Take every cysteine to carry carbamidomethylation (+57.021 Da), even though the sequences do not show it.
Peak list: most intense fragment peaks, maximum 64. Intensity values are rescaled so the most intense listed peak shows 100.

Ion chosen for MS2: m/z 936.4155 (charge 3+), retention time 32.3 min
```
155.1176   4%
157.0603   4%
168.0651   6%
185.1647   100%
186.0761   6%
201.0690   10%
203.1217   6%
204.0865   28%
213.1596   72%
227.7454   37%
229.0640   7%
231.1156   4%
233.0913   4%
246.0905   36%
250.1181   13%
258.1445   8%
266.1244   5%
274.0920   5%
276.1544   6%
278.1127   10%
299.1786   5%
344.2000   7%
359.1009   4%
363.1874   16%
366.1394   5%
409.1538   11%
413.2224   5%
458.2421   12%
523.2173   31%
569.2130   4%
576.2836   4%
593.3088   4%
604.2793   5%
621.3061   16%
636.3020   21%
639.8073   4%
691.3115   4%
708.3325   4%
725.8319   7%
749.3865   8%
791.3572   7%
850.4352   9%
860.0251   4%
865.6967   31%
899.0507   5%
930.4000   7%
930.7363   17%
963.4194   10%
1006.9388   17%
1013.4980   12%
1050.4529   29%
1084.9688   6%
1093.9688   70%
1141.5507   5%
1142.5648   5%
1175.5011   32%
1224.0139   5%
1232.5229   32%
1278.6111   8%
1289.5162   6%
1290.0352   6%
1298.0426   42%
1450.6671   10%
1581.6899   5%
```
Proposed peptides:
  LVMNYSSSSQEMGDHQYTIICSEK, confident
Calculated mass: 2806.2248 Da
Precursor error: -0.1 ppm
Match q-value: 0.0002
Neutral mass: 2806.225 Da
Order taken from the database: L1-V2, S9-E11, G13-D14, E23-K24
Fragment assignments:
```
155.1176   4% unassigned
157.0603   4% unassigned
168.0651   6% unassigned
185.1647   100% a2
186.0761   6% unassigned
201.0690   10% unassigned
203.1217   6% internal-VM-CO
204.0865   28% unassigned
213.1596   72% b2
227.7454   37% unassigned
229.0640   7% unassigned
231.1156   4% internal-VM
233.0913   4% unassigned
246.0905   36% internal-MN
250.1181   13% internal-NY-CO
258.1445   8% y2-H2O
266.1244   5% internal-HQ
274.0920   5% unassigned
276.1544   6% y2
278.1127   10% internal-NY
299.1786   5% unassigned
344.2000   7% b3
359.1009   4% unassigned
363.1874   16% y3
366.1394   5% unassigned
409.1538   11% internal-MNY
413.2224   5% unassigned
458.2421   12% b4
523.2173   31% y4
569.2130   4% unassigned
576.2836   4% unassigned
593.3088   4% a5
604.2793   5% b5-NH3
621.3061   16% b5
636.3020   21% y5
639.8073   4% y10++
691.3115   4% b6-NH3
708.3325   4% b6
725.8319   7% y12++
749.3865   8% y6
791.3572   7% y13++
850.4352   9% y7
860.0251   4% unassigned
865.6967   31% y22+++
899.0507   5% unassigned
930.4000   7% unassigned
930.7363   17% p-NH3+++
963.4194   10% y16++
1006.9388   17% y17++
1013.4980   12% y8
1050.4529   29% y18++
1084.9688   6% y19-H2O++
1093.9688   70% y19++
1141.5507   5% y9
1142.5648   5% unassigned
1175.5011   32% y20++
1224.0139   5% y21-NH3++
1232.5229   32% y21++
1278.6111   8% y10
1289.5162   6% unassigned
1290.0352   6% unassigned
1298.0426   42% y22++
1450.6671   10% y12
1581.6899   5% y13
```

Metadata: The peptides result from digestion with trypsin. Peptides were fragmented with HCD.